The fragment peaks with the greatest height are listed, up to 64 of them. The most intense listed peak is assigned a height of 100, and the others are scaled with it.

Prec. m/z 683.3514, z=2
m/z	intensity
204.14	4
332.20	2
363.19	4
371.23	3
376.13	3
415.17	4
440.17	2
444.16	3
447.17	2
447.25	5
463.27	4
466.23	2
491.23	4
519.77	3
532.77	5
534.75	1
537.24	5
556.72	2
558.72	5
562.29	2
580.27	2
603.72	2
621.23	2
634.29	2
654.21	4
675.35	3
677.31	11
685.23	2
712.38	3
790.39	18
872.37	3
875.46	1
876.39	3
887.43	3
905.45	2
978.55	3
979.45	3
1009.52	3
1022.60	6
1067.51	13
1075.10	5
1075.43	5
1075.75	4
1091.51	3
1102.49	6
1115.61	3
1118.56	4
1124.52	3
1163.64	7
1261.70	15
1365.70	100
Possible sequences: {"KLEYNNLQDTK": "strong"}
Modified residues: none | Theoretical neutral mass: 1364.6936 Da | Precursor mass error: -3.9 ppm | Matched intensity: 37% | Bonds covered: 5 of 10 | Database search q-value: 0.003 | Protein match: Hypothetical lipoprotein (Fjoh_3505, A5FE45) | Position in protein: 135-145 | Protein's organism: Flavobacterium johnsoniae | Stretches of unproven order: K1-L2, Y4-L7, T10-K11
Annotation: y3 at 363.19; b3 at 371.23; b7 at 875.46; b9 at 1118.56; y9 at 1124.52; parent at 1365.70

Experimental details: Taxonomy: Flavobacterium johnsoniae. The proteins were cleaved with trypsin. These spectra were measured on timsTOF Pro.